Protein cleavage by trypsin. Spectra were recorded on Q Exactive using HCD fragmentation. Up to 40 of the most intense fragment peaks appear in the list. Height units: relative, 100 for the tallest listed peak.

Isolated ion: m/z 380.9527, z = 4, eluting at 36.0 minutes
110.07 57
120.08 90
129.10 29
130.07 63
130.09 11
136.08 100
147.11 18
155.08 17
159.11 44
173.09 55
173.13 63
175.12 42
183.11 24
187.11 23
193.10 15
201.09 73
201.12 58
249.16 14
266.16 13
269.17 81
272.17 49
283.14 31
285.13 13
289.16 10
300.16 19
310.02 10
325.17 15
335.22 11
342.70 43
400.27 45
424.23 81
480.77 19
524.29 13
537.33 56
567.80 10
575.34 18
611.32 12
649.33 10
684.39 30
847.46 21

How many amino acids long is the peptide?
Peptide length = 13 residues.

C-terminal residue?
Arginine (R)

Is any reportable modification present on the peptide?
None to report.

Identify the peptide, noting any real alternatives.
AEVSSSIYFHKPR 99%

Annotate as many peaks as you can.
[(110.07, "immonium H"), (120.08, "immonium F"), (136.08, "immonium Y"), (159.11, "int(VS-CO)"), (173.09, "a2"), (173.13, "int(SI-CO)"), (175.12, "y1"), (183.11, "int(SI-H2O)"), (187.11, "int(VS)"), (201.09, "b2"), (201.12, "int(SI)"), (266.16, "int(HK)"), (269.17, "y4 2+"), (272.17, "y2"), (285.13, "int(FH)"), (300.16, "b3"), (342.70, "y5 2+"), (400.27, "y3"), (424.23, "y6 2+"), (480.77, "y7 2+"), (524.29, "y8 2+"), (537.33, "y4"), (567.80, "y9 2+"), (611.32, "y10 2+"), (684.39, "y5"), (847.46, "y6")]

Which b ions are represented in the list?
b2 and b3.